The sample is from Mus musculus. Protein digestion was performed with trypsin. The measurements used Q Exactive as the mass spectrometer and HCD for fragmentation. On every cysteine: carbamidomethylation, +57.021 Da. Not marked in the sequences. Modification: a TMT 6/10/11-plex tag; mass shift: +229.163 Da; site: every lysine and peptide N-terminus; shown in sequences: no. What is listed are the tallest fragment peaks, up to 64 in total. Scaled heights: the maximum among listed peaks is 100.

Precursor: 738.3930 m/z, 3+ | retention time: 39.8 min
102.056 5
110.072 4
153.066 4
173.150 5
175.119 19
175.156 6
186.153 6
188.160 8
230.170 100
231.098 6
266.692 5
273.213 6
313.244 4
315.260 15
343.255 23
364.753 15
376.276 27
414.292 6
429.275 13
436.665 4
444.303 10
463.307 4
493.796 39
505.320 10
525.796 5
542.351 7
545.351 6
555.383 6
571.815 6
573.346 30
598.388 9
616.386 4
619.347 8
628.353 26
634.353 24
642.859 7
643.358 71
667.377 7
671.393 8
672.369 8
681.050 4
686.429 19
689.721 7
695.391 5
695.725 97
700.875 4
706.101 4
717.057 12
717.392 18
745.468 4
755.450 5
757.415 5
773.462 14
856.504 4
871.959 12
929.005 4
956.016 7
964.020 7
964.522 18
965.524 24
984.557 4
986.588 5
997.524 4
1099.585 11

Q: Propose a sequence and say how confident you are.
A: LTELSM[+15.9949]QDEELM[+15.9949]KR
Estimated confidence: near certain, 99%
Competing matches: -

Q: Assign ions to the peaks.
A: {"E immonium": 102.056, "y1": 175.119, "cleaved tag": 230.170, "y2++": 266.692, "a1": 315.260, "b1": 343.255, "b2": 444.303, "y6-CH4SO++": 493.796, "y6++": 525.796, "a3": 545.351, "b3": 573.346, "b4": 686.429, "prec-CH4SO+++": 717.057, "prec-CH4SO+++ iso1": 717.392, "a5": 745.468, "b5-H2O": 755.450, "b5": 773.462, "b6-CH4SO": 856.504, "b7-CH4SO": 984.557, "y6-CH4SO": 986.588, "b8-CH4SO": 1099.585}

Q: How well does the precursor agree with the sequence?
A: Taking 738.3901 as the calculated m/z, the error equals +3.9 ppm.

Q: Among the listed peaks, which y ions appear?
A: y1, y2 and y6.

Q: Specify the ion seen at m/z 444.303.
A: m/z 444.303 = b2; the first 2 residues (LT), charge 1+.

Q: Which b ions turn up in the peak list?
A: b1, b2, b3, b4 and b5.